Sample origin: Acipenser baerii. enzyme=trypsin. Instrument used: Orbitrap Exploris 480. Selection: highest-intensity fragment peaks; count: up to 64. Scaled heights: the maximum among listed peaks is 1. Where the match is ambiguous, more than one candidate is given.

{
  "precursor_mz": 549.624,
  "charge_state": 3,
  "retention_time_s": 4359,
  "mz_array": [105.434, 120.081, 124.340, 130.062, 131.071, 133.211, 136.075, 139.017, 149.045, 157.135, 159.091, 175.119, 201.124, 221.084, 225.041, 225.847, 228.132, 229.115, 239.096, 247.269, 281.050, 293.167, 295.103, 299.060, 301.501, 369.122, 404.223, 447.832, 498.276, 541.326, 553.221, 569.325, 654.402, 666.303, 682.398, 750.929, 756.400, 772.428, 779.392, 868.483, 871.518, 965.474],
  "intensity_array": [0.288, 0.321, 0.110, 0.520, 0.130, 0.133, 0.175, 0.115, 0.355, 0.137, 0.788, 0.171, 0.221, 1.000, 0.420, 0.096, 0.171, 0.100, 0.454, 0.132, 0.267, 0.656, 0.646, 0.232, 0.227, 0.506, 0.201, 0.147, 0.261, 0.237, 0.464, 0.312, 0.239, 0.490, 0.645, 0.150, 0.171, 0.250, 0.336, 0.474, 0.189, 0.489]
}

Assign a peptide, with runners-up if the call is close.
RVNQAIWLLC(mmts)TGAR
Certainty: 99%

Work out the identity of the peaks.
159.09	immonium W
175.12	y1
404.22	y4
498.28	b4
553.22	y5
569.33	b5
654.40	a6
666.30	y6
682.40	b6
779.39	y7
868.48	b7
965.47	y8

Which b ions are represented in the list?
b4, b5, b6 and b7.

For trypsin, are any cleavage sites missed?
1 missed, following R1.

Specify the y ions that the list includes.
y1, y4, y5, y6, y7 and y8.

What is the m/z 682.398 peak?
m/z 682.398, ion b6, the first 6 residues (RVNQAI), charge 1+.